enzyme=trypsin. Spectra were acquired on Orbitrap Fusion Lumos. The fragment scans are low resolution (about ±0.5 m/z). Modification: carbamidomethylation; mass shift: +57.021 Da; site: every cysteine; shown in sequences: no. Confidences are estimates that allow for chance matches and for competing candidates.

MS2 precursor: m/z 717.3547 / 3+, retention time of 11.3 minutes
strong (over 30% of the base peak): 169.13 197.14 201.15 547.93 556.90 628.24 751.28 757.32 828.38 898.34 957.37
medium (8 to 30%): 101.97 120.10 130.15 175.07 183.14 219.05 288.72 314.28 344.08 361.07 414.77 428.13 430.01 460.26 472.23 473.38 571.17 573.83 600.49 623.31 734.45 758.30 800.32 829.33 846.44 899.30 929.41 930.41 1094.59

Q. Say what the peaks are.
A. 175.07 is y1; 361.07 is y3; 460.26 is y4; 623.31 is y5; 751.28 is y6; 898.34 is y7; 1094.59 is y9; 547.93 is y9 2+; 428.13 is b4; 628.24 is b6; 757.32 is b7; 828.38 is b8; 414.77 is b8 2+; 957.37 is b9; 344.08 is y3-NH3; 800.32 is a8; 120.10 is Imm-F; 758.30 is b7 iso1; 829.33 is b8 iso1; 899.30 is y7 iso1

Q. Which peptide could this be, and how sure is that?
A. REAAEAEAEVPVFQYVGER
Assignment confidence: 99%
Next best: n/a